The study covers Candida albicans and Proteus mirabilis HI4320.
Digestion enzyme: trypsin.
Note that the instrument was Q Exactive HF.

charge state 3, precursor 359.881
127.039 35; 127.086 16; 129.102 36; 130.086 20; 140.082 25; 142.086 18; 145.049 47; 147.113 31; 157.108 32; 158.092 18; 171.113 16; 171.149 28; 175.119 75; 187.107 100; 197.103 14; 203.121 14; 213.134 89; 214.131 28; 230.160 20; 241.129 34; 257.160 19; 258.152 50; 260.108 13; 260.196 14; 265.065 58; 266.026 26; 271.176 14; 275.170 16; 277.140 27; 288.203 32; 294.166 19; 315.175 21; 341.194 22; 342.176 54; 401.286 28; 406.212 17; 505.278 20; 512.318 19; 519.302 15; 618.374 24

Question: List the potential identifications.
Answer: HRPASQILR, confident, 99%

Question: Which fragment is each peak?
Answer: 157.108 is y1-18, 158.092 is y1-17, 175.119 is y1, 187.107 is b3-18(2+), 271.176 is y2-17, 277.140 is b2-17, 288.203 is y2, 294.166 is b2, 401.286 is y3, 512.318 is y4-17

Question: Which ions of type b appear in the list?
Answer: b2.

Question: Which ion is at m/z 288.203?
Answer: The ion y2 gives the peak at m/z 288.203; it corresponds to the last 2 residues (LR), charge 1+.

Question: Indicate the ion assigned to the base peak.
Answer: The peak at m/z 187.107 is the ion b3-18(2+), which here means the first 3 residues (HRP), charge 2+ after loss of water.